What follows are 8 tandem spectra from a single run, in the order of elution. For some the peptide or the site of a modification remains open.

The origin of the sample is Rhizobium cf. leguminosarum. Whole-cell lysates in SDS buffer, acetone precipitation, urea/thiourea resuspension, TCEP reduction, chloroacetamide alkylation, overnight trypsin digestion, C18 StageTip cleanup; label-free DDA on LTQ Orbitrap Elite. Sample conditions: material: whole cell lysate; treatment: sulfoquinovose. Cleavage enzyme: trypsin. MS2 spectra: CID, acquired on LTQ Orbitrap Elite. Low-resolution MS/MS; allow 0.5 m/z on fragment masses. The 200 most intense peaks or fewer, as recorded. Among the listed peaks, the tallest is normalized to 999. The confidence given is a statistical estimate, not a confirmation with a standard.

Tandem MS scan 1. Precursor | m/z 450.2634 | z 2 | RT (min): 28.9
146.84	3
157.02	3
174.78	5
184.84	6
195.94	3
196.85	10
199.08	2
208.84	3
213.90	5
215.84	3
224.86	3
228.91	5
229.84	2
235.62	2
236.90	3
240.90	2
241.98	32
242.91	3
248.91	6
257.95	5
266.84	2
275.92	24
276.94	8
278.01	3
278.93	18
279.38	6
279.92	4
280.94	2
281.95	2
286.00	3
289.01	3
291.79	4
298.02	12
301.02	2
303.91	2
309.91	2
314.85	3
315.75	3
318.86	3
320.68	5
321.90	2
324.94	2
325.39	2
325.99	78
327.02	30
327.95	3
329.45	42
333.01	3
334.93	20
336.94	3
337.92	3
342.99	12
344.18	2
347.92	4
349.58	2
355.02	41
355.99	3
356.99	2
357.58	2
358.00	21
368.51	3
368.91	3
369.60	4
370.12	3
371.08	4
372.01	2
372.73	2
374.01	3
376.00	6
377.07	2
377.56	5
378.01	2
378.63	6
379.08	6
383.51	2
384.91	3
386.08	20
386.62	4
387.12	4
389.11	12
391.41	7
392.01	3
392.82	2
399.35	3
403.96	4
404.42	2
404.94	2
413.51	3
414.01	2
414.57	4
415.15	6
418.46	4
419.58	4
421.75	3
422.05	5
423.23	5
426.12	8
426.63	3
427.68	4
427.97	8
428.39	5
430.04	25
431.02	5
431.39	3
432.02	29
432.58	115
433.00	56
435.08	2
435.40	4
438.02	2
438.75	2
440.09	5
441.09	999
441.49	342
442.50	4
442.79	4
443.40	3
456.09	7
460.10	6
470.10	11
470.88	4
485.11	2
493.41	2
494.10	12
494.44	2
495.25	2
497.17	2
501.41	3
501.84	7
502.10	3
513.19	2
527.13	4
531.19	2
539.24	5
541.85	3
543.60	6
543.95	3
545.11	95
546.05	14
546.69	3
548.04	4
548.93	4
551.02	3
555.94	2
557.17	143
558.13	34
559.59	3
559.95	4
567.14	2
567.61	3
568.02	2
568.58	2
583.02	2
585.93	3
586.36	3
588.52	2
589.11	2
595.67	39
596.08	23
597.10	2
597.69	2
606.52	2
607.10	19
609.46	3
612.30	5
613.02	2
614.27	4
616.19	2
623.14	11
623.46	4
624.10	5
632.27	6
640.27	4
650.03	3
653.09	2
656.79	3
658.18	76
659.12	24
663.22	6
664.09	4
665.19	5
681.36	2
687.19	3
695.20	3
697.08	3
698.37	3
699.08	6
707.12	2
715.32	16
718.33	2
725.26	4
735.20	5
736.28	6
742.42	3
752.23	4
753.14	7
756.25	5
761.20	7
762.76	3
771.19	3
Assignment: QLTPALEK - likely
Peak identities: 275.92 [y2], 557.17 [y5], 658.18 [y6], 329.45 [y6(2+)], 386.08 [y7(2+)], 241.98 [b2], 325.99 [b3-17], 441.09 [prec-18(2+)], 558.13 [y5 isotope], 659.12 [y6 isotope]

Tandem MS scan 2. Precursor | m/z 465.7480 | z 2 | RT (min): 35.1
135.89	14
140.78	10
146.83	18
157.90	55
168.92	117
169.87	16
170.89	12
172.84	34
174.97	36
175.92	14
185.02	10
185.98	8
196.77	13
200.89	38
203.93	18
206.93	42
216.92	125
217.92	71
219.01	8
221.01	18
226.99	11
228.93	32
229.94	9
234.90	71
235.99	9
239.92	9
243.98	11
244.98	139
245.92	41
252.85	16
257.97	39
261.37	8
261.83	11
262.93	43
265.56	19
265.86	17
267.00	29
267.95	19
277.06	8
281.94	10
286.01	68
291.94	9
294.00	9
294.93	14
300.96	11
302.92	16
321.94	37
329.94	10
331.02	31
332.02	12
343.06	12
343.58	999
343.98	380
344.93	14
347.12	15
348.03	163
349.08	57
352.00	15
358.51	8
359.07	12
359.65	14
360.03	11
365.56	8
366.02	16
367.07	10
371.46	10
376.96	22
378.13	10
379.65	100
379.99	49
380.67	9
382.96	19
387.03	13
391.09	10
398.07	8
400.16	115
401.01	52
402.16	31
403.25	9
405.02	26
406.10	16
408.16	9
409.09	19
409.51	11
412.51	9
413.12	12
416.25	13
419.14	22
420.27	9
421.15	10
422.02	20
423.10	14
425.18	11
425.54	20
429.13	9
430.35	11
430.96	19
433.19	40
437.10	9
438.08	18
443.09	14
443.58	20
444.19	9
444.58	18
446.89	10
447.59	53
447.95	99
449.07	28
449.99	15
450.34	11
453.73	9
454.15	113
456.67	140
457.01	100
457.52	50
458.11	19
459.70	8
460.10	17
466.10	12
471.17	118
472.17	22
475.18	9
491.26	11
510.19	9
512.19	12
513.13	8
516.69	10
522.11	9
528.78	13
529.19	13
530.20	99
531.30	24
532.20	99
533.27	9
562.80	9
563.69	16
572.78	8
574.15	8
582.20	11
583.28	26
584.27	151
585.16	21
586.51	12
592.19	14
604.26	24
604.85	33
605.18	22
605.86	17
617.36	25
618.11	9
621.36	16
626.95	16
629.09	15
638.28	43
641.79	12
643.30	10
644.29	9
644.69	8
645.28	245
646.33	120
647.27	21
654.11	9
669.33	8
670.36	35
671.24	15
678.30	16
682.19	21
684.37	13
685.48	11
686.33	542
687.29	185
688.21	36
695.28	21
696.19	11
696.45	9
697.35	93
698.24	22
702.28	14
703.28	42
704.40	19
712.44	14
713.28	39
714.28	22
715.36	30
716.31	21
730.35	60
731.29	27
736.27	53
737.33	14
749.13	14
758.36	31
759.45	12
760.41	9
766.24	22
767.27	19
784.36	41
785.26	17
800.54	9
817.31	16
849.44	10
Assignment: DGLDQALAK - very likely
Molecular formula: C39H67N11O15
Monoisotopic mass: 929.4818 Da
Matched intensity: 14%
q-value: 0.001
Residues the ladder does not order: D1-G2, Q5-A6
Peak identities: 331.02 [y3], 530.20 [y5], 645.28 [y6], 758.36 [y7], 379.65 [y7(2+)], 172.84 [b2], 286.01 [b3], 713.28 [b7], 784.36 [b8], 695.28 [b7-18], 766.24 [b8-18], 257.97 [a3], 456.67 [prec-18(2+)], 531.30 [y5 isotope], 646.33 [y6 isotope], 696.19 [b7-18 isotope], 714.28 [b7 isotope], 759.45 [y7 isotope], 785.26 [b8 isotope]

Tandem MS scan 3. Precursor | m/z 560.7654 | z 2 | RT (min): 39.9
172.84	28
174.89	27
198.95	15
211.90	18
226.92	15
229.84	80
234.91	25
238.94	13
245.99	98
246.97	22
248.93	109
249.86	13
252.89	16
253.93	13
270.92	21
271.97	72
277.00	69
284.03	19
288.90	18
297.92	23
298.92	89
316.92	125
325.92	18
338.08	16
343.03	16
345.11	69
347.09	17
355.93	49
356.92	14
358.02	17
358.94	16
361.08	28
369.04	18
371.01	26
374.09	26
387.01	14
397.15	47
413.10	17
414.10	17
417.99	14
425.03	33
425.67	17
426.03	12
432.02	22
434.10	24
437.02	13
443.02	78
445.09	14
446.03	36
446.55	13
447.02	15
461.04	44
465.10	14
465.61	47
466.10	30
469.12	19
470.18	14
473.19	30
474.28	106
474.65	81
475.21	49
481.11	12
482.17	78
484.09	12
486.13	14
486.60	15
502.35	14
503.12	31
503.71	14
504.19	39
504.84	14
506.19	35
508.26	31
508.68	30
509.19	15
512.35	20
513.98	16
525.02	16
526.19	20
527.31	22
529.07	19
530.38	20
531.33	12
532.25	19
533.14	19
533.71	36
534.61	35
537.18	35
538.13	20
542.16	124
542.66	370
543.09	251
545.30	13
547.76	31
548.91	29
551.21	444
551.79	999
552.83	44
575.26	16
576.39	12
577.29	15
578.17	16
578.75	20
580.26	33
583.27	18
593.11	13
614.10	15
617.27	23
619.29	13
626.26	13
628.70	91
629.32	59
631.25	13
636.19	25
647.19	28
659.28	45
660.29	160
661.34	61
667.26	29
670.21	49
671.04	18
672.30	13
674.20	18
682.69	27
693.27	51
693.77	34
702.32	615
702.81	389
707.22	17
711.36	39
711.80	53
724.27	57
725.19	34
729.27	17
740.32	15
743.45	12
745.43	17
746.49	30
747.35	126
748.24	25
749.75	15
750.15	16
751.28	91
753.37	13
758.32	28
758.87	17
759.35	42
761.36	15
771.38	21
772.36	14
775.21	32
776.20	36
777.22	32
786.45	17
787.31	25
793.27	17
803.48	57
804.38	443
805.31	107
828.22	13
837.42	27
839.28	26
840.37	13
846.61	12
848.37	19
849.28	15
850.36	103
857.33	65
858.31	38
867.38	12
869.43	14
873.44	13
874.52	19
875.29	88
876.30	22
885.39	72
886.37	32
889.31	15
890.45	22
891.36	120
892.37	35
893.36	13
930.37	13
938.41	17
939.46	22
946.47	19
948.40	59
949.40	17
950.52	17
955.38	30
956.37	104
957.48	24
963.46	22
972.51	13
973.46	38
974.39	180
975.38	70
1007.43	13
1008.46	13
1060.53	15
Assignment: none found

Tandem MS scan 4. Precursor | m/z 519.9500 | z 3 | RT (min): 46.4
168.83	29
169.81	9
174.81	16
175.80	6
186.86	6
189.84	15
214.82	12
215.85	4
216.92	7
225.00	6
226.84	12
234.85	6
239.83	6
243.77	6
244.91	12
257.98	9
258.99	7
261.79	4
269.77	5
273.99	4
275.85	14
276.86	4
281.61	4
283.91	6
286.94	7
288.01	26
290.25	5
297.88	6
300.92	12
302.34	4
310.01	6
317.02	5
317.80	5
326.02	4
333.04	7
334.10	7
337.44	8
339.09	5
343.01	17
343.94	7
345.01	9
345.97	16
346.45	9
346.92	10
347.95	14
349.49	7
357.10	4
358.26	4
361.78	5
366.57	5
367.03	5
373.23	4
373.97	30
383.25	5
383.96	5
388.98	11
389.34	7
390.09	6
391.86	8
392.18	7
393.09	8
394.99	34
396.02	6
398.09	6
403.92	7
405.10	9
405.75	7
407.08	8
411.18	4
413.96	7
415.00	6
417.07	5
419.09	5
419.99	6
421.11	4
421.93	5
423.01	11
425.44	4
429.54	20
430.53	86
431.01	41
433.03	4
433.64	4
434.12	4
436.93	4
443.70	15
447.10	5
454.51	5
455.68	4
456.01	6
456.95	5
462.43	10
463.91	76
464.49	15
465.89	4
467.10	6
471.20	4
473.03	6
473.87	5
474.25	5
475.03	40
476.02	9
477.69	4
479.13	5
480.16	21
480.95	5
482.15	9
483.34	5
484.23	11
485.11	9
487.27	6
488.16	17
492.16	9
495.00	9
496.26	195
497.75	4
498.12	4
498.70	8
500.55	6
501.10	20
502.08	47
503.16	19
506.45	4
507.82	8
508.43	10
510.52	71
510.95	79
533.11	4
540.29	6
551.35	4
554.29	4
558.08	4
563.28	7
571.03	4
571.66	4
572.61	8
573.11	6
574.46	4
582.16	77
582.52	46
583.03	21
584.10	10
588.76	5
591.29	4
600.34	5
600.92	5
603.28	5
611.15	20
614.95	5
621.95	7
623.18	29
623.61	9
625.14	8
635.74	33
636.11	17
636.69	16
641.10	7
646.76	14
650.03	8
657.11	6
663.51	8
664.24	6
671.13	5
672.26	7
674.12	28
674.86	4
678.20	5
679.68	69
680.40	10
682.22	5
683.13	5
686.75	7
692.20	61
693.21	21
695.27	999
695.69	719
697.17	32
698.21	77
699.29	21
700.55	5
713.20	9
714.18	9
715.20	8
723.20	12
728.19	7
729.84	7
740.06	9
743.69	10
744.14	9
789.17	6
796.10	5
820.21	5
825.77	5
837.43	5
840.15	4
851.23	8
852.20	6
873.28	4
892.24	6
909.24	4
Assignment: APPEPRPDPLAEIR - likely
Peak identities: 288.01 [y2], 698.21 [y6], 582.16 [y10(2+)], 695.27 [y12(2+)], 496.26 [y13(3+)], 168.83 [b2], 394.99 [b4], 430.53 [b8(2+)], 635.74 [b12(2+)], 692.20 [b13(2+)], 396.02 [b4 isotope], 699.29 [y6 isotope]

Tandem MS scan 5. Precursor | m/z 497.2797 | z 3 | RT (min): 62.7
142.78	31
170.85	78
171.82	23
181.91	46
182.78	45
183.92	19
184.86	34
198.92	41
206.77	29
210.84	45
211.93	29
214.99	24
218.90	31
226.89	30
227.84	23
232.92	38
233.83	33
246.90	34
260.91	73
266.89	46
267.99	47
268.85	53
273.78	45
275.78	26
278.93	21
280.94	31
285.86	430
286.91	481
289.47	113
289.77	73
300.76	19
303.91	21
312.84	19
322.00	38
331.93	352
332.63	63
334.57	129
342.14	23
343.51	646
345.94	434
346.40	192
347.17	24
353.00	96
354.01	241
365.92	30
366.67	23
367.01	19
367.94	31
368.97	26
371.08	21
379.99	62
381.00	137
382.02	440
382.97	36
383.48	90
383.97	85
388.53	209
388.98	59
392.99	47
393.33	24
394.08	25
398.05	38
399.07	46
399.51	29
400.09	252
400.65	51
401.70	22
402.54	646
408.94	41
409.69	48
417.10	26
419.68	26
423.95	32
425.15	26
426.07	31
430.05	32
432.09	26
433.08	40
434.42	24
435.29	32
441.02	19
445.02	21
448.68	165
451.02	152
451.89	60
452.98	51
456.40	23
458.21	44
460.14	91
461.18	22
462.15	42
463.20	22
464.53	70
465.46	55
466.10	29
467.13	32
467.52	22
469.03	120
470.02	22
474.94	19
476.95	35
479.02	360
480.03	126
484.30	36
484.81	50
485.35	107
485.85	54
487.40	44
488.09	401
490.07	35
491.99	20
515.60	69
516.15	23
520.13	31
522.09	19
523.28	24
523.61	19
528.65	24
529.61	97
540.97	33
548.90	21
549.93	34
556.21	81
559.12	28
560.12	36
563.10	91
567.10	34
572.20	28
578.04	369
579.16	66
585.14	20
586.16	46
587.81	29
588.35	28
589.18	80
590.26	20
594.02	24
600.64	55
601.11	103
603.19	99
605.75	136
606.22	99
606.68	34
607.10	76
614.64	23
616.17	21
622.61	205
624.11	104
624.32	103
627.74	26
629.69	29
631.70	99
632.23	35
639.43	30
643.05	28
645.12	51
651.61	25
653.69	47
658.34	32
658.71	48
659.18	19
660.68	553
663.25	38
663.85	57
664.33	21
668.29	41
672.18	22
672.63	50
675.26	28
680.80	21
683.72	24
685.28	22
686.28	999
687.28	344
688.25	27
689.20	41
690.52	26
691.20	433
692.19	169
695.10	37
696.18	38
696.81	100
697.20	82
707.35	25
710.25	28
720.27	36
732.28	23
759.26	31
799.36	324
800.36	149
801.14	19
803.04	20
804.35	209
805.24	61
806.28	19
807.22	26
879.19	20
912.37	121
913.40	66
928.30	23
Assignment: RYLQENNGLKVR - likely
Peak identities: 286.91 [y5(2+)], 686.28 [y6], 343.51 [y6(2+)], 529.61 [y9(2+)], 345.94 [b5(2+)], 804.35 [b6], 402.54 [b6(2+)], 460.14 [b7(2+)], 488.09 [b8(2+)], 687.28 [y6 isotope], 805.24 [b6 isotope]

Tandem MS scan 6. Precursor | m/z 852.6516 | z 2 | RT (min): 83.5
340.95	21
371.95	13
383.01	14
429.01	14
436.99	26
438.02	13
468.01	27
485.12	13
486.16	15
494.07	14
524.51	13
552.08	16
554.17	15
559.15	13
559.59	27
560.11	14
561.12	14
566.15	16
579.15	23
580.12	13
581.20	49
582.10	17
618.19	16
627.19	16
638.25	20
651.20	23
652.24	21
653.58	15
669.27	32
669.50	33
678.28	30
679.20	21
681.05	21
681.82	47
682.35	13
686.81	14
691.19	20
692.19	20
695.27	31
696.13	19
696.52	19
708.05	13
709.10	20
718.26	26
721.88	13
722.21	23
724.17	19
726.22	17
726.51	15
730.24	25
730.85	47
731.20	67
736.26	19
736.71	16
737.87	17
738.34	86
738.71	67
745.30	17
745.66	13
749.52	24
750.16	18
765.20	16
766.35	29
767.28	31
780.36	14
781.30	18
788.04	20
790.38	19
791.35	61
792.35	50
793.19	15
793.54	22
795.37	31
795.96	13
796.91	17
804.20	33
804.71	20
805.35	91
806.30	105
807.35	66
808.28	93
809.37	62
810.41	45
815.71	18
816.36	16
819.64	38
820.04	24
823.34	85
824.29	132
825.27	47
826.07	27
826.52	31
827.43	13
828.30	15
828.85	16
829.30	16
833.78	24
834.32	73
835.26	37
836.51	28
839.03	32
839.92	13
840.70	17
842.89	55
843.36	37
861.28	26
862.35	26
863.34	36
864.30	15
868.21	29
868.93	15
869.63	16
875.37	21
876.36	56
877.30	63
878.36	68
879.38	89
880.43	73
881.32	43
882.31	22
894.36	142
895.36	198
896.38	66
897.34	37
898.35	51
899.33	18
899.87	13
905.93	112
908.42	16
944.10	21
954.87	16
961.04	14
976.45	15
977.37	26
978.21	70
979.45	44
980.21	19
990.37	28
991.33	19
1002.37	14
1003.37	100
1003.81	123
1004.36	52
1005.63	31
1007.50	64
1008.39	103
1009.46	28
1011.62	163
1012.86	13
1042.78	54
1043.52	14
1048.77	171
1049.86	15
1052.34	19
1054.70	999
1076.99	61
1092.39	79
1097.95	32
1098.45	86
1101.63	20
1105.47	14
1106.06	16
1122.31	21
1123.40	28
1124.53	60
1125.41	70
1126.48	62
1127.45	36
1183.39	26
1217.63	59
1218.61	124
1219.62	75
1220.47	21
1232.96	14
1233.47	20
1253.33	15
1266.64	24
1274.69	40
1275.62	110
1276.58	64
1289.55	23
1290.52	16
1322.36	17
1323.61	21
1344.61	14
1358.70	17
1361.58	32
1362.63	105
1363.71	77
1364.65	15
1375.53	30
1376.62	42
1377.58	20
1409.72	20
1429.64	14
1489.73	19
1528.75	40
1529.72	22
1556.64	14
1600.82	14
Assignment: no confident match

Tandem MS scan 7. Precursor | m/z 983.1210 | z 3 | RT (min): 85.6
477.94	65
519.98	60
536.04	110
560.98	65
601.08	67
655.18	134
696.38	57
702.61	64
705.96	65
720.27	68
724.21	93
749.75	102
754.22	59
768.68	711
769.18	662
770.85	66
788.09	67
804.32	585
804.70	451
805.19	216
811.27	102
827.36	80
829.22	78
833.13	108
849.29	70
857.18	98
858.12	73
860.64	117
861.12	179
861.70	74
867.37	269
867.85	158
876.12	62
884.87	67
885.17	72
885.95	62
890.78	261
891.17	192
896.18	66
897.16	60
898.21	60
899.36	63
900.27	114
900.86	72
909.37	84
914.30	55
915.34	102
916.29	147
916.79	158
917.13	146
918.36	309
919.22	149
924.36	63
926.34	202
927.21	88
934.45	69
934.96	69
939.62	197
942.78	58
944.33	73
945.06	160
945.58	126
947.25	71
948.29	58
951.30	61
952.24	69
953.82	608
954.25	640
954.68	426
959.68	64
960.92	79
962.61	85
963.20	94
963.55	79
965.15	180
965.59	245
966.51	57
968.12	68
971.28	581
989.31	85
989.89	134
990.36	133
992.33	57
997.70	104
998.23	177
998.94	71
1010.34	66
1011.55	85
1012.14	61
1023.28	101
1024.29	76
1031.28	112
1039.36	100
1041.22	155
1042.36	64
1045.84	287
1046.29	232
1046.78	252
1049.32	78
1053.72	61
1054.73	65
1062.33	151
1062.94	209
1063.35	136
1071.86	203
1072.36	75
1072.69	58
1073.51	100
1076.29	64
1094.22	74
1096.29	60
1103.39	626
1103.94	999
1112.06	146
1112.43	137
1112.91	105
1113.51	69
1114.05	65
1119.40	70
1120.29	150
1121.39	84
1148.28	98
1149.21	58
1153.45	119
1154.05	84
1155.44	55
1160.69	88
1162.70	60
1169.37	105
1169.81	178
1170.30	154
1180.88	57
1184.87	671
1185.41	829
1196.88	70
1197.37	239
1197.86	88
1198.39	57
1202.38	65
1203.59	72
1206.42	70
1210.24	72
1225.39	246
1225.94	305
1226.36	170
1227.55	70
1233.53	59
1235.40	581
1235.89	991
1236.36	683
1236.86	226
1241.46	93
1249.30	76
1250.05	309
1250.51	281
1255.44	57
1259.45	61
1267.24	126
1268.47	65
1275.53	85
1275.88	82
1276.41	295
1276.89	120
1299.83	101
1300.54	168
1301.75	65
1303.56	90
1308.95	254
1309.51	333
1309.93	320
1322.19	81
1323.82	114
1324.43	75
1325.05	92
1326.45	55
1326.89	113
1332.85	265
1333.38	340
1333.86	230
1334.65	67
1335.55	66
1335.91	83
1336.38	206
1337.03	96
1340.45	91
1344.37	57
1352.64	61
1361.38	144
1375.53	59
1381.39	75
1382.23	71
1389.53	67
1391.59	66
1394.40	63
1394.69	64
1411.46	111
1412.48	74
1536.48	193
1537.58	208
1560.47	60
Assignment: ADGSFTYDLAADIAPGDHVTETVQYYK - near certain
Molecular formula: C132H191N31O46
Monoisotopic mass: 2946.3559 Da
Matched intensity: 19%
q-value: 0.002
Residues the ladder does not order: A1-S4, L9-A10, P15-K27
Peak identities: 768.68 [y13(2+)], 804.32 [y14(2+)], 861.12 [y15(2+)], 918.36 [y16(2+)], 954.25 [y17(2+)], 1046.29 [y19(2+)], 1103.94 [y20(2+)], 1185.41 [y21(2+)], 1235.89 [y22(2+)], 1309.51 [y23(2+)], 1112.43 [b11], 1340.45 [b13]

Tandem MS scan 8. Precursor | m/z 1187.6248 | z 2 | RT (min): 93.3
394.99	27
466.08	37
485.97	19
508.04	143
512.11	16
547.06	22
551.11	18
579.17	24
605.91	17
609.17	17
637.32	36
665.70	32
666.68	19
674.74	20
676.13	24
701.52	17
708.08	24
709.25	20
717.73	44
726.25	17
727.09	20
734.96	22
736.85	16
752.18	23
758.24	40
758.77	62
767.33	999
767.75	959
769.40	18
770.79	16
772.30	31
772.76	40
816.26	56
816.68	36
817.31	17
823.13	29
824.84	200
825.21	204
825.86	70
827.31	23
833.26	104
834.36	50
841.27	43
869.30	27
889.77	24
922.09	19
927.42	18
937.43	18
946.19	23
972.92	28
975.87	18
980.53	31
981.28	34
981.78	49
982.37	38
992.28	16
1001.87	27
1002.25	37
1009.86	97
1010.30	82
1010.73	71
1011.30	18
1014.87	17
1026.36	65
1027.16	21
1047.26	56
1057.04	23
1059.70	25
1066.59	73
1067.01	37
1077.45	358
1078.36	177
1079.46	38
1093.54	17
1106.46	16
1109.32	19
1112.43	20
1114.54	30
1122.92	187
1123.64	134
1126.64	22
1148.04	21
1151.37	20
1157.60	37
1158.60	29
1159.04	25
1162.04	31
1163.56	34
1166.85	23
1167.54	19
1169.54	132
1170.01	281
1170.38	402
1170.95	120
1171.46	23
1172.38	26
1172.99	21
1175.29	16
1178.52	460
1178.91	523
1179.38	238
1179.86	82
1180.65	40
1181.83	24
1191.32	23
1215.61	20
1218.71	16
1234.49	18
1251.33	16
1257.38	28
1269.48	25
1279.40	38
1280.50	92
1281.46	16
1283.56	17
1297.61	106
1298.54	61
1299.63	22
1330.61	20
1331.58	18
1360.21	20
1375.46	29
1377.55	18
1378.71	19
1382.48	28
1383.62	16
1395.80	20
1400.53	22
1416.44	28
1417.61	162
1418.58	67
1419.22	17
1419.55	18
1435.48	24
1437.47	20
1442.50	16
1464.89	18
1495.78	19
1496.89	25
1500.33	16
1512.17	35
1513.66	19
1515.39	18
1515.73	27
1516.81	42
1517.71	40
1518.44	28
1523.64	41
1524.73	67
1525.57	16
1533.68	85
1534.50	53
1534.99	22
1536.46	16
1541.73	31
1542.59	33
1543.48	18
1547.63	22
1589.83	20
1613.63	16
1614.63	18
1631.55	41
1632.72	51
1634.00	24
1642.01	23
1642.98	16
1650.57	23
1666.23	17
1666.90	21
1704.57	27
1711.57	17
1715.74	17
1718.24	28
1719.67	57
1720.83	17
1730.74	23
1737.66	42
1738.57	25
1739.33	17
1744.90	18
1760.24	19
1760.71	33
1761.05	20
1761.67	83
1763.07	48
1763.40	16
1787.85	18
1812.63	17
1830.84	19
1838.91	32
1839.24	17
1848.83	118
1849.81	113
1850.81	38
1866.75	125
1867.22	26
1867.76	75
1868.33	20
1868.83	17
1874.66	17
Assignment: ELLGAIEDVSNRPFPVEYIGR - near certain
Molecular formula: C107H168N28O33
Monoisotopic mass: 2373.2329 Da
Matched intensity: 37%
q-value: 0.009
Residues the ladder does not order: G4-E7, V9-R12, P15-V16, Y18-R21
Peak identities: 508.04 [y4], 637.32 [y5], 833.26 [y7], 980.53 [y8], 1077.45 [y9], 1533.68 [y13], 767.33 [y13(2+)], 825.21 [y14(2+)], 1009.86 [y18(2+)], 1122.92 [y20(2+)], 841.27 [b8], 1297.61 [b12], 1541.73 [b14], 1737.66 [b16], 1866.75 [b17], 1417.61 [y12-17], 1515.73 [y13-18], 1760.71 [y15-17], 394.99 [b4-18], 466.08 [b5-18], 579.17 [b6-18], 1280.50 [b12-17], 1523.64 [b14-18], 1524.73 [b14-17], 1719.67 [b16-18], 1848.83 [b17-18], 1178.91 [prec-18(2+)], 834.36 [y7 isotope], 1078.36 [y9 isotope], 1281.46 [b12-17 isotope], 1298.54 [b12 isotope], 1418.58 [y12-17 isotope], 1525.57 [b14-17 isotope], 1534.50 [y13 isotope], 1542.59 [b14 isotope], 1738.57 [b16 isotope]